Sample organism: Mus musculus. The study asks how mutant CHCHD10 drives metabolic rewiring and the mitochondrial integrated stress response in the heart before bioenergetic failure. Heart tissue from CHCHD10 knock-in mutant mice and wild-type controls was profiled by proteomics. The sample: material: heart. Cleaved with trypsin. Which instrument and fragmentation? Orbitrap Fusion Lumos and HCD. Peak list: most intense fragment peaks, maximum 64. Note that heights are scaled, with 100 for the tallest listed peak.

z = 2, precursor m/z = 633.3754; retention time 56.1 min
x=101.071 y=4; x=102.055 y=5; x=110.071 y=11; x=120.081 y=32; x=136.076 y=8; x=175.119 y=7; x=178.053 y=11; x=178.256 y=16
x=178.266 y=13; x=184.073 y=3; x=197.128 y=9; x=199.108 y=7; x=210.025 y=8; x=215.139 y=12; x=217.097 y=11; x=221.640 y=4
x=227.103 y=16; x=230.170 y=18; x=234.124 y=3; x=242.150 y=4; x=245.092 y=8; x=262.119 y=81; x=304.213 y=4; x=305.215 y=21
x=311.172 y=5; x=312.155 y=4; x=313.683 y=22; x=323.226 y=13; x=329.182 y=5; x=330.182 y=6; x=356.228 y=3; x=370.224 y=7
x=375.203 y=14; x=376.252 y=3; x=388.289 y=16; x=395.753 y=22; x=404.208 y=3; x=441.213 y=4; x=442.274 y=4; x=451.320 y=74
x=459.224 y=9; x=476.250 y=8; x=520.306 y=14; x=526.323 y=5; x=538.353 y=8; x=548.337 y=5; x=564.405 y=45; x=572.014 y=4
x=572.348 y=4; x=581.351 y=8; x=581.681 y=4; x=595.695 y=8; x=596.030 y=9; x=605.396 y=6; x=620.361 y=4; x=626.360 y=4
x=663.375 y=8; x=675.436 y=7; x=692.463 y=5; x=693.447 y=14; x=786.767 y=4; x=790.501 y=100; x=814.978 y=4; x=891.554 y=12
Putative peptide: FNITPEIK(+304.21)
Reliability: firm
Mods: a TMTpro tag on K8; Chemical formula: C53[13C]7H97N11[15N]2O16; Calculated mass: 1264.7352 Da; Bonds covered: 6 of 7; From protein: Carnitine O-acetyltransferase (Crat, P47934); Location: 383-390; Species: Mus musculus; Neutral mass: 1264.736 Da; Order not fixed by the main ion series: F1-N2
Explained peaks:
- 102.055: immonium E
- 120.081: immonium F
- 197.128: int. IT-H2O
- 199.108: int. TP
- 215.139: int. IT
- 227.103: int. PE
- 234.124: a2
- 245.092: b2-NH3
- 262.119: b2
- 305.215: intact tag
- 311.172: int. NIT-H2O
- 329.182: int. NIT
- 375.203: b3
- 395.753: y4++
- 451.320: y1
- 459.224: b4-NH3
- 476.250: b4
- 564.405: y2
- 675.436: y3-H2O
- 693.447: y3
- 790.501: y4
- 891.554: y5